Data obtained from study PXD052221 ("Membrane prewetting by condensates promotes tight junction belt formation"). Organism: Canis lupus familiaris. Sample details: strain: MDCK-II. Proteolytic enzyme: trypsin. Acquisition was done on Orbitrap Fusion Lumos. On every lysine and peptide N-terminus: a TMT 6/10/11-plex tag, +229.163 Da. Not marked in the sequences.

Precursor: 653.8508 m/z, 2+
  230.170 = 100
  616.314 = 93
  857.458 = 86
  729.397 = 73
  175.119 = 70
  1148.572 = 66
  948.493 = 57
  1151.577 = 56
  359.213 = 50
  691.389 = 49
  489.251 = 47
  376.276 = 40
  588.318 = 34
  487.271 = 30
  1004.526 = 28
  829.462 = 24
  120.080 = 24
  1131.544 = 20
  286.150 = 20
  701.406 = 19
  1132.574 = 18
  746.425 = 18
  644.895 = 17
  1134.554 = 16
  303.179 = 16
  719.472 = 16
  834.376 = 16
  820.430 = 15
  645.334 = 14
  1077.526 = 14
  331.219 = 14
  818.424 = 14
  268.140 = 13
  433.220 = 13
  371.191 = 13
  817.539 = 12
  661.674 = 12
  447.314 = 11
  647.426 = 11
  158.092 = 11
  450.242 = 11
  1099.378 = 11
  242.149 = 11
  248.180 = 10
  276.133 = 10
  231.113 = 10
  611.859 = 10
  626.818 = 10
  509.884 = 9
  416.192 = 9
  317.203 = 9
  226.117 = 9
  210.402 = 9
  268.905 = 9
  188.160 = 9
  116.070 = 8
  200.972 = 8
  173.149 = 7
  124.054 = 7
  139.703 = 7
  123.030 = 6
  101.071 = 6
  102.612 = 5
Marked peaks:
175.119 → y1
303.179 → y2
450.242 → y3
691.389 → y5
820.430 → y6
948.493 → y7
359.213 → b1
487.271 → b2
616.314 → b3
729.397 → b4
857.458 → b5
1004.526 → b6
1132.574 → b7
158.092 → y1-NH3
286.150 → y2-NH3
433.220 → y3-NH3
331.219 → a1
588.318 → a3
701.406 → a4
829.462 → a5
645.334 → precursor-NH3++
242.149 → internal LQ
276.133 → internal QF
371.191 → internal QEL
101.071 → imm. Q
120.080 → imm. F
230.170 → tag ion
Ranking:
* EQELQFQR (confident, 99%)
Mods: only the fixed ones
Formula: C54[13C]4H92N15[15N]O18
Calculated monoisotopic mass: 1305.6880 Da
Error: -0.7 ppm
Intensity explained: 62%
Backbone bonds with an ion: 7 of 7
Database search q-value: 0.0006
Protein match: Plakophilin 4 (PKP4, A0A8P0TC61)
Species: Canis lupus
Neutral mass: 1305.687 Da
Residues whose order the peaks leave open: none